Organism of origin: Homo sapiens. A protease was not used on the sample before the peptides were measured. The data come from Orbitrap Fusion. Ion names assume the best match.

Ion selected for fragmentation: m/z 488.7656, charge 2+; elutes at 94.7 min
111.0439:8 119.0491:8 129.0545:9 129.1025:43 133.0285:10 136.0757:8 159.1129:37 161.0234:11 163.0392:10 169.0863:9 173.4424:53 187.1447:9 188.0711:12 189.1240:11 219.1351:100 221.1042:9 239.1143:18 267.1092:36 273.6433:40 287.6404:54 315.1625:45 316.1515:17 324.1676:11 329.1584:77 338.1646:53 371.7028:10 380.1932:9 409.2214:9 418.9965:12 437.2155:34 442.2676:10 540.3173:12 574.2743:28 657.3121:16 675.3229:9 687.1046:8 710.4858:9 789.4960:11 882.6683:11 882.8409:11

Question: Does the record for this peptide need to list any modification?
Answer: No.

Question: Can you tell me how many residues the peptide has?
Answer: Residue count: 9.

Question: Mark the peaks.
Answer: y2 +GL (189.12) | y5 +HTL (540.32) | b2 +HE (267.11) | b3 +I (380.19) | b4 +G (437.22) | b5 +H (574.27) | b5(2+) (287.64) | b6 +T (675.32) | b6(2+) (338.16) | b6-18 (657.31) | b6-18(2+) (329.16) | a2 (239.11) | a4 (409.22)

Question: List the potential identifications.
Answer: HEIGHTLGL - 99%

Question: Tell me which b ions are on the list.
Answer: b2, b3, b4, b5 and b6.

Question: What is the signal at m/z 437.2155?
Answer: The peak at m/z 437.2155 is assigned to b4, which represents the first 4 residues (HEIG), charge 1+.

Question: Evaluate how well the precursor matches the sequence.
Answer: Against the calculated m/z of 488.7642, the error is +2.9 ppm.